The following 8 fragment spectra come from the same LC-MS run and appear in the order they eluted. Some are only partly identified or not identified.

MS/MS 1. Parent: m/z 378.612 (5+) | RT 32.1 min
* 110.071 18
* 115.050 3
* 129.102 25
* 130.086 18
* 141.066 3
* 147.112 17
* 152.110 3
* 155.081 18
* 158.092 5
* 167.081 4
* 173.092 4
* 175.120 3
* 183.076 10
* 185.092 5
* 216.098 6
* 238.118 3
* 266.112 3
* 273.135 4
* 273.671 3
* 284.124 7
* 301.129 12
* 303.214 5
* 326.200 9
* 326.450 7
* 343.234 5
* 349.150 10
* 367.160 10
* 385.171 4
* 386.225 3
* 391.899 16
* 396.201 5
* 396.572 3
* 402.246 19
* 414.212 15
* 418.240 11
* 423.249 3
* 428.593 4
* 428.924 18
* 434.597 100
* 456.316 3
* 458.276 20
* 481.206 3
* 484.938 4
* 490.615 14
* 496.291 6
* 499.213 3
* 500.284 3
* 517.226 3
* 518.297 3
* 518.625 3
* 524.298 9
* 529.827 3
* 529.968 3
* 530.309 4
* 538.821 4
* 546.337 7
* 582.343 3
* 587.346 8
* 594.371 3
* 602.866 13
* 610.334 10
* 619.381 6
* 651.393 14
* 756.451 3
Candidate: EATTNAPFRLNKKDRK (prob. 99%)
What each peak is:
* 110.071 18 none
* 115.050 3 none
* 129.102 25 y1-H2O
* 130.086 18 y1-NH3
* 141.066 3 none
* 147.112 17 y1
* 152.110 3 y2++
* 155.081 18 none
* 158.092 5 none
* 167.081 4 none
* 173.092 4 a2
* 175.120 3 none
* 183.076 10 b2-H2O
* 185.092 5 none
* 216.098 6 int(TN)
* 238.118 3 none
* 266.112 3 none
* 273.135 4 none
* 273.671 3 y4++
* 284.124 7 b3-H2O
* 301.129 12 none
* 303.214 5 y2
* 326.200 9 none
* 326.450 7 none
* 343.234 5 none
* 349.150 10 none
* 367.160 10 none
* 385.171 4 b4-H2O
* 386.225 3 y6-NH3++
* 391.899 16 none
* 396.201 5 none
* 396.572 3 none
* 402.246 19 y9+++
* 414.212 15 none
* 418.240 11 y3
* 423.249 3 none
* 428.593 4 none
* 428.924 18 none
* 434.597 100 y10+++
* 456.316 3 none
* 458.276 20 y11+++
* 481.206 3 none
* 484.938 4 none
* 490.615 14 none
* 496.291 6 y12+++
* 499.213 3 b5-H2O
* 500.284 3 none
* 517.226 3 b5
* 518.297 3 none
* 518.625 3 none
* 524.298 9 none
* 529.827 3 none
* 529.968 3 y13+++
* 530.309 4 none
* 538.821 4 none
* 546.337 7 y4
* 582.343 3 none
* 587.346 8 none
* 594.371 3 none
* 602.866 13 y9++
* 610.334 10 none
* 619.381 6 none
* 651.393 14 y10++
* 756.451 3 int(PFRLNK)

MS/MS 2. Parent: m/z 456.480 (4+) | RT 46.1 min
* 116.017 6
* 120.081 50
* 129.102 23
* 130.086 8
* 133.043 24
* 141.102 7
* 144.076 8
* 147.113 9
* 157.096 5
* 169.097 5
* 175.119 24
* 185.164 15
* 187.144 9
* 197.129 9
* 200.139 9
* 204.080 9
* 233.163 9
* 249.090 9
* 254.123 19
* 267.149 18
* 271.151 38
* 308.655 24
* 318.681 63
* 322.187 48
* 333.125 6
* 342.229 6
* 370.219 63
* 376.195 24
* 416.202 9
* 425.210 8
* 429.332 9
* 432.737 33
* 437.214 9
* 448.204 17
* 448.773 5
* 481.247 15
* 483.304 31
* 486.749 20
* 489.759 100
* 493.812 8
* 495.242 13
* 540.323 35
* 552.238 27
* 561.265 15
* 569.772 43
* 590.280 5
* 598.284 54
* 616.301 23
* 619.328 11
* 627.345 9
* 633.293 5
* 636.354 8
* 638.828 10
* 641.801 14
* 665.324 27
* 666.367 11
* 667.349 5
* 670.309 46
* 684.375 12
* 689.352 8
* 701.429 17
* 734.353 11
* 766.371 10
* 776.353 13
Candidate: NRVIGSGC[+57.0215]NLDSARFR isolated at M+1 (prob. 90%)
What each peak is:
* 116.017 6 none
* 120.081 50 Imm-F
* 129.102 23 none
* 130.086 8 none
* 133.043 24 Imm-C(cam)
* 141.102 7 none
* 144.076 8 none
* 147.113 9 none
* 157.096 5 none
* 169.097 5 none
* 175.119 24 y1
* 185.164 15 none
* 187.144 9 none
* 197.129 9 none
* 200.139 9 none
* 204.080 9 none
* 233.163 9 none
* 249.090 9 none
* 254.123 19 b2-NH3
* 267.149 18 none
* 271.151 38 b2
* 308.655 24 none
* 318.681 63 y5++
* 322.187 48 y2
* 333.125 6 none
* 342.229 6 none
* 370.219 63 b3
* 376.195 24 y6++
* 416.202 9 none
* 425.210 8 none
* 429.332 9 none
* 432.737 33 y7++
* 437.214 9 none
* 448.204 17 none
* 448.773 5 none
* 481.247 15 y8-NH3++
* 483.304 31 b4
* 486.749 20 none
* 489.759 100 y8++
* 493.812 8 none
* 495.242 13 none
* 540.323 35 b5
* 552.238 27 none
* 561.265 15 y9-NH3++
* 569.772 43 y9++
* 590.280 5 none
* 598.284 54 y10++
* 616.301 23 none
* 619.328 11 y5-NH3
* 627.345 9 none
* 633.293 5 y11-NH3++
* 636.354 8 y5
* 638.828 10 none
* 641.801 14 y11++
* 665.324 27 none
* 666.367 11 b7-H2O
* 667.349 5 b7-NH3
* 670.309 46 y12++
* 684.375 12 b7
* 689.352 8 none
* 701.429 17 none
* 734.353 11 y6-NH3
* 766.371 10 none
* 776.353 13 none

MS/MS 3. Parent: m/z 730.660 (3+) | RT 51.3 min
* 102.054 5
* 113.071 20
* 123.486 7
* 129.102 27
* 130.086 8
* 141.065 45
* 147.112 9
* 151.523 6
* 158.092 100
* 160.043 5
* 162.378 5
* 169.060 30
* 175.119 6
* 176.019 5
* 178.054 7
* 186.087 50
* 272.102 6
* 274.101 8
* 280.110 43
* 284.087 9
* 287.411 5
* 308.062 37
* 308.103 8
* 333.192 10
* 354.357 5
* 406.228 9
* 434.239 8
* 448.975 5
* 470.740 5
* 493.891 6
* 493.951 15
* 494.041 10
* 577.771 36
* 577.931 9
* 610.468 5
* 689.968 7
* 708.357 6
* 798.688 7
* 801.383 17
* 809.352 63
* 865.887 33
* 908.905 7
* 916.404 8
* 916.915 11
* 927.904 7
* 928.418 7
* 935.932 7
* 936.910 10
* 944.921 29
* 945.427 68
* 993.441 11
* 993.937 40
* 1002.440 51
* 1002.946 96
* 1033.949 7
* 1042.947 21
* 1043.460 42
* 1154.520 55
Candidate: NADGTIC[+57.0215]YDSTHYKETWK isolated at M+1 (prob. 90%)
What each peak is:
* 102.054 5 Imm-E
* 113.071 20 none
* 123.486 7 none
* 129.102 27 y1-H2O
* 130.086 8 y1-NH3
* 141.065 45 none
* 147.112 9 y1
* 151.523 6 none
* 158.092 100 a2
* 160.043 5 none
* 162.378 5 none
* 169.060 30 b2-NH3
* 175.119 6 none
* 176.019 5 none
* 178.054 7 none
* 186.087 50 b2
* 272.102 6 none
* 274.101 8 int(DGT)
* 280.110 43 none
* 284.087 9 b3-NH3
* 287.411 5 none
* 308.062 37 none
* 308.103 8 none
* 333.192 10 y2
* 354.357 5 none
* 406.228 9 none
* 434.239 8 y3
* 448.975 5 none
* 470.740 5 none
* 493.891 6 none
* 493.951 15 none
* 494.041 10 none
* 577.771 36 none
* 577.931 9 none
* 610.468 5 none
* 689.968 7 none
* 708.357 6 none
* 798.688 7 none
* 801.383 17 none
* 809.352 63 y12++
* 865.887 33 y13++
* 908.905 7 none
* 916.404 8 y14++
* 916.915 11 none
* 927.904 7 none
* 928.418 7 none
* 935.932 7 y15-H2O++
* 936.910 10 none
* 944.921 29 y15++
* 945.427 68 y15++ isotope
* 993.441 11 y16-H2O++
* 993.937 40 y16-NH3++
* 1002.440 51 y16++
* 1002.946 96 y16++ isotope
* 1033.949 7 none
* 1042.947 21 none
* 1043.460 42 none
* 1154.520 55 none

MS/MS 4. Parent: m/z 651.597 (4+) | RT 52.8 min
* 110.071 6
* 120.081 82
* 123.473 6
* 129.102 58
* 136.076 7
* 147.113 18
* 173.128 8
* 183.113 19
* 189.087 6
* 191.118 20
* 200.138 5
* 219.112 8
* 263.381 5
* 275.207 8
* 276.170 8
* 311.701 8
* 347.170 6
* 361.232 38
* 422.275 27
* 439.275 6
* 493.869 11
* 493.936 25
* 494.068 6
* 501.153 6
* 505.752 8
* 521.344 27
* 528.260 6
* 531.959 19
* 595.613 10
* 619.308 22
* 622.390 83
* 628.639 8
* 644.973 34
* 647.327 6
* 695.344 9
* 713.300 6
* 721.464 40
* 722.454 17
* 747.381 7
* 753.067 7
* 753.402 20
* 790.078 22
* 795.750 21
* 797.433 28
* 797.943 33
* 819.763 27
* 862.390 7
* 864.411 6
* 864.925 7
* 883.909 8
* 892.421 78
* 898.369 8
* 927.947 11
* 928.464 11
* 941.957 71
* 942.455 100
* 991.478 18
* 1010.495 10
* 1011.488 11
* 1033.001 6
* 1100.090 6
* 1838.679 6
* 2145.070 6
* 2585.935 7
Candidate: FAQEYKKDPDRGYGAGVVTVFKK (prob. 99%)
What each peak is:
* 110.071 6 none
* 120.081 82 Imm-F
* 123.473 6 none
* 129.102 58 y1-H2O
* 136.076 7 Imm-Y
* 147.113 18 y1
* 173.128 8 none
* 183.113 19 none
* 189.087 6 none
* 191.118 20 a2
* 200.138 5 none
* 219.112 8 b2
* 263.381 5 none
* 275.207 8 y2
* 276.170 8 int(FK)
* 311.701 8 y5++
* 347.170 6 b3
* 361.232 38 y6++
* 422.275 27 y3
* 439.275 6 y8++
* 493.869 11 none
* 493.936 25 none
* 494.068 6 none
* 501.153 6 none
* 505.752 8 b8++
* 521.344 27 y4
* 528.260 6 none
* 531.959 19 y15+++
* 595.613 10 none
* 619.308 22 none
* 622.390 83 y5
* 628.639 8 none
* 644.973 34 none
* 647.327 6 parent-NH3++++
* 695.344 9 none
* 713.300 6 none
* 721.464 40 y6
* 722.454 17 none
* 747.381 7 none
* 753.067 7 y20+++
* 753.402 20 none
* 790.078 22 none
* 795.750 21 y21+++
* 797.433 28 y15++
* 797.943 33 none
* 819.763 27 b22+++
* 862.390 7 none
* 864.411 6 none
* 864.925 7 none
* 883.909 8 b16-NH3++
* 892.421 78 b16++
* 898.369 8 none
* 927.947 11 none
* 928.464 11 none
* 941.957 71 b17++
* 942.455 100 b17++ isotope
* 991.478 18 b18++
* 1010.495 10 b8
* 1011.488 11 none
* 1033.001 6 b19-H2O++
* 1100.090 6 none
* 1838.679 6 none
* 2145.070 6 none
* 2585.935 7 none

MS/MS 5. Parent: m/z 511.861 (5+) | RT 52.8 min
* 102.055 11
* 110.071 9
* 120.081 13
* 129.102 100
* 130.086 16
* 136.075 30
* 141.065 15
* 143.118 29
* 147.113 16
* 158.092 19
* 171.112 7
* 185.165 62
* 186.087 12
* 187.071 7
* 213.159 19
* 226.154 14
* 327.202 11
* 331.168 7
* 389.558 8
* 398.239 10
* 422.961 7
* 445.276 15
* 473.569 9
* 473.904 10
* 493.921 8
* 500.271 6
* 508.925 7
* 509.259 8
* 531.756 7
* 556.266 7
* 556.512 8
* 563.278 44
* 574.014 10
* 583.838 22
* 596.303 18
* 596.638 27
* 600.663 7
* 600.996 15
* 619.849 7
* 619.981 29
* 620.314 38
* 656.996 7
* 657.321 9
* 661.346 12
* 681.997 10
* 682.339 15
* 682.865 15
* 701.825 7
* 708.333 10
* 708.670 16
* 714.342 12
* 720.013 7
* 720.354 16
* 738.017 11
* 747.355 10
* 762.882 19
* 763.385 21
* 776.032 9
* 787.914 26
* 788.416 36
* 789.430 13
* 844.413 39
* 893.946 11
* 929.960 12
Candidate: LVNANGEAVYC[+57.0215]KFHYKTDQGIK (prob. 99%)
What each peak is:
* 102.055 11 Imm-E
* 110.071 9 Imm-H
* 120.081 13 Imm-F
* 129.102 100 y1-H2O
* 130.086 16 y1-NH3
* 136.075 30 Imm-Y
* 141.065 15 none
* 143.118 29 none
* 147.113 16 y1
* 158.092 19 none
* 171.112 7 none
* 185.165 62 a2
* 186.087 12 none
* 187.071 7 none
* 213.159 19 b2
* 226.154 14 none
* 327.202 11 b3
* 331.168 7 none
* 389.558 8 none
* 398.239 10 b4
* 422.961 7 none
* 445.276 15 y4
* 473.569 9 none
* 473.904 10 none
* 493.921 8 none
* 500.271 6 none
* 508.925 7 y12+++
* 509.259 8 y12+++ isotope
* 531.756 7 none
* 556.266 7 none
* 556.512 8 none
* 563.278 44 y13+++
* 574.014 10 none
* 583.838 22 none
* 596.303 18 y14+++
* 596.638 27 y14+++ isotope
* 600.663 7 none
* 600.996 15 none
* 619.849 7 none
* 619.981 29 y15+++
* 620.314 38 y15+++ isotope
* 656.996 7 none
* 657.321 9 none
* 661.346 12 y6
* 681.997 10 y17+++
* 682.339 15 none
* 682.865 15 y11++
* 701.825 7 none
* 708.333 10 none
* 708.670 16 none
* 714.342 12 none
* 720.013 7 y18+++
* 720.354 16 y18+++ isotope
* 738.017 11 none
* 747.355 10 none
* 762.882 19 y12++
* 763.385 21 y12++ isotope
* 776.032 9 none
* 787.914 26 none
* 788.416 36 none
* 789.430 13 none
* 844.413 39 y13++
* 893.946 11 y14++
* 929.960 12 none

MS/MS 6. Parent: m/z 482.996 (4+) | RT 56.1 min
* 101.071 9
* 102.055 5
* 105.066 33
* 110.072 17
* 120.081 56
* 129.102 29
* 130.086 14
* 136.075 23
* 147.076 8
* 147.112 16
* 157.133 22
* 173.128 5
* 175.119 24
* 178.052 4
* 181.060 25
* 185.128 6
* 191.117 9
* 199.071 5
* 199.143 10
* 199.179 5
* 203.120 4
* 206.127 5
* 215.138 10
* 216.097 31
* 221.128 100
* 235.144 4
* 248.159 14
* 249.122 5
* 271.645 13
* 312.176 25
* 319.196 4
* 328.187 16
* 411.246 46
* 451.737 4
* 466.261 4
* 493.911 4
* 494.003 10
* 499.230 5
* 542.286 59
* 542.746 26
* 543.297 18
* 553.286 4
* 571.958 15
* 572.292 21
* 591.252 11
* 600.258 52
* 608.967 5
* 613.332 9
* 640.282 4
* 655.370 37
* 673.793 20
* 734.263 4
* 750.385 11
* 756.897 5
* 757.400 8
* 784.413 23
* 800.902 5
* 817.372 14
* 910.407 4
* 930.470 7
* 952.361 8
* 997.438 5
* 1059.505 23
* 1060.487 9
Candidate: SQGGSSLRDGSLELMVHR (prob. 90%)
What each peak is:
* 101.071 9 Imm-Q
* 102.055 5 Imm-E
* 105.066 33 none
* 110.072 17 Imm-H
* 120.081 56 none
* 129.102 29 none
* 130.086 14 none
* 136.075 23 none
* 147.076 8 none
* 147.112 16 none
* 157.133 22 none
* 173.128 5 none
* 175.119 24 y1
* 178.052 4 none
* 181.060 25 none
* 185.128 6 none
* 191.117 9 none
* 199.071 5 b2-NH3
* 199.143 10 none
* 199.179 5 none
* 203.120 4 none
* 206.127 5 y3++
* 215.138 10 none
* 216.097 31 b2
* 221.128 100 none
* 235.144 4 none
* 248.159 14 none
* 249.122 5 none
* 271.645 13 y4++
* 312.176 25 y2
* 319.196 4 none
* 328.187 16 y5++
* 411.246 46 y3
* 451.737 4 none
* 466.261 4 none
* 493.911 4 none
* 494.003 10 none
* 499.230 5 none
* 542.286 59 y4
* 542.746 26 none
* 543.297 18 none
* 553.286 4 none
* 571.958 15 y16+++
* 572.292 21 y16+++ isotope
* 591.252 11 none
* 600.258 52 b7-NH3
* 608.967 5 none
* 613.332 9 none
* 640.282 4 none
* 655.370 37 y5
* 673.793 20 none
* 734.263 4 none
* 750.385 11 none
* 756.897 5 y13++
* 757.400 8 y13++ isotope
* 784.413 23 y6
* 800.902 5 none
* 817.372 14 none
* 910.407 4 none
* 930.470 7 none
* 952.361 8 none
* 997.438 5 none
* 1059.505 23 none
* 1060.487 9 none

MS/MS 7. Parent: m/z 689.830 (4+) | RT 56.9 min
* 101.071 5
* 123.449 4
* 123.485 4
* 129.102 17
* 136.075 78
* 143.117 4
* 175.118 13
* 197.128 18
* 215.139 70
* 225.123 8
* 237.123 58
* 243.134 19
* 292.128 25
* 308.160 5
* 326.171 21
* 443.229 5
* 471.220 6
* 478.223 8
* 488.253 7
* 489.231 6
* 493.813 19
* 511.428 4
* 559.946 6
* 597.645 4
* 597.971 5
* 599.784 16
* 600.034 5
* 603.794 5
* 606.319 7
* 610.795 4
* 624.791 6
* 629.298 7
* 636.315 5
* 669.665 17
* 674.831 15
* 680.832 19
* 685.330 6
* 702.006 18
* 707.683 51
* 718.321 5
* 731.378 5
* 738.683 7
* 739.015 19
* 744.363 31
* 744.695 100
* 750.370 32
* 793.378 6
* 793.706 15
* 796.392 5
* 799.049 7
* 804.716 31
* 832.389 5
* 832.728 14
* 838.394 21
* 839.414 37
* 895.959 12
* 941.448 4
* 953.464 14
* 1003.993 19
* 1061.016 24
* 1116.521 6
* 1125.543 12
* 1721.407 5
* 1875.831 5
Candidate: ELTYQ[+0.9840]NTDLSEIKEEEQVKSTDR (prob. 65%) or ELTYQNTDLSEIKEEEQVKSTDR isolated at M+1 (prob. 20%) or ELTYQN[+0.9840]TDLSEIKEEEQVKSTDR (prob. 10%)
What each peak is for the leading candidate:
* 101.071 5 Imm-Q
* 123.449 4 none
* 123.485 4 none
* 129.102 17 none
* 136.075 78 Imm-Y
* 143.117 4 none
* 175.118 13 y1
* 197.128 18 none
* 215.139 70 a2
* 225.123 8 b2-H2O
* 237.123 58 none
* 243.134 19 b2
* 292.128 25 none
* 308.160 5 none
* 326.171 21 b3-H2O
* 443.229 5 none
* 471.220 6 none
* 478.223 8 y4
* 488.253 7 none
* 489.231 6 b4-H2O
* 493.813 19 none
* 511.428 4 none
* 559.946 6 y14+++
* 597.645 4 y15+++
* 597.971 5 none
* 599.784 16 none
* 600.034 5 none
* 603.794 5 none
* 606.319 7 y5
* 610.795 4 y10++
* 624.791 6 none
* 629.298 7 y21++++
* 636.315 5 none
* 669.665 17 y17+++
* 674.831 15 y11++
* 680.832 19 none
* 685.330 6 parent-H2O++++
* 702.006 18 none
* 707.683 51 y18+++
* 718.321 5 none
* 731.378 5 y12++
* 738.683 7 none
* 739.015 19 none
* 744.363 31 none
* 744.695 100 none
* 750.370 32 none
* 793.378 6 none
* 793.706 15 none
* 796.392 5 none
* 799.049 7 none
* 804.716 31 none
* 832.389 5 none
* 832.728 14 none
* 838.394 21 none
* 839.414 37 y14++
* 895.959 12 y15++
* 941.448 4 none
* 953.464 14 y16++
* 1003.993 19 y17++
* 1061.016 24 y18++
* 1116.521 6 y19-H2O++
* 1125.543 12 y19++
* 1721.407 5 none
* 1875.831 5 none

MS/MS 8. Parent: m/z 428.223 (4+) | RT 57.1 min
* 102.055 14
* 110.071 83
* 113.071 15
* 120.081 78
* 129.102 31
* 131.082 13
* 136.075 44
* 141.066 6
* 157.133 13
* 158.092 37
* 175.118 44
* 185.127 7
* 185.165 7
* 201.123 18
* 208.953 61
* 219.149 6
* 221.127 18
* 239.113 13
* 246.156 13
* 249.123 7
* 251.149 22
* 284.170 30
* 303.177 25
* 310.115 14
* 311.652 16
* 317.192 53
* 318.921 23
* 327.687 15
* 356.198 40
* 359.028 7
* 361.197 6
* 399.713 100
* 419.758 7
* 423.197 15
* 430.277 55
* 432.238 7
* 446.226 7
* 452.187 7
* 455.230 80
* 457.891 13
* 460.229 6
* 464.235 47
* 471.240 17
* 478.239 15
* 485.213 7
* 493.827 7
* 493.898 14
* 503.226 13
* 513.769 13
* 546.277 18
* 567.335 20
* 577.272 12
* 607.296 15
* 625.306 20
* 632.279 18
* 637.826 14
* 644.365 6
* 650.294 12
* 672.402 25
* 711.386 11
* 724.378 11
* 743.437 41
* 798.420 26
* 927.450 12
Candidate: NAIHTFVQ[+0.9840]SGSHLAAR (prob. 99%)
What each peak is:
* 102.055 14 none
* 110.071 83 Imm-H
* 113.071 15 none
* 120.081 78 Imm-F
* 129.102 31 none
* 131.082 13 none
* 136.075 44 none
* 141.066 6 none
* 157.133 13 int(AI-CO)
* 158.092 37 a2
* 175.118 44 y1
* 185.127 7 int(AI)
* 185.165 7 none
* 201.123 18 none
* 208.953 61 none
* 219.149 6 none
* 221.127 18 int(TF-CO)
* 239.113 13 int(HT)
* 246.156 13 y2
* 249.123 7 int(TF)
* 251.149 22 int(IH)
* 284.170 30 y5++
* 303.177 25 none
* 310.115 14 none
* 311.652 16 none
* 317.192 53 y3
* 318.921 23 none
* 327.687 15 y6++
* 356.198 40 y7++
* 359.028 7 none
* 361.197 6 none
* 399.713 100 y8++
* 419.758 7 none
* 423.197 15 none
* 430.277 55 y4
* 432.238 7 none
* 446.226 7 none
* 452.187 7 none
* 455.230 80 y9-H2O++
* 457.891 13 none
* 460.229 6 none
* 464.235 47 y9++
* 471.240 17 y13+++
* 478.239 15 none
* 485.213 7 none
* 493.827 7 none
* 493.898 14 none
* 503.226 13 none
* 513.769 13 y10++
* 546.277 18 none
* 567.335 20 y5
* 577.272 12 none
* 607.296 15 none
* 625.306 20 none
* 632.279 18 none
* 637.826 14 y12++
* 644.365 6 none
* 650.294 12 none
* 672.402 25 none
* 711.386 11 y7
* 724.378 11 none
* 743.437 41 none
* 798.420 26 y8
* 927.450 12 none

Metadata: Organism of origin: Homo sapiens. Sample conditions: clinical group: acute myeloid leukemia; method: Q Exactive LC-MS/MS. The sample was digested using trypsin. Tandem mass spectra were obtained by HCD.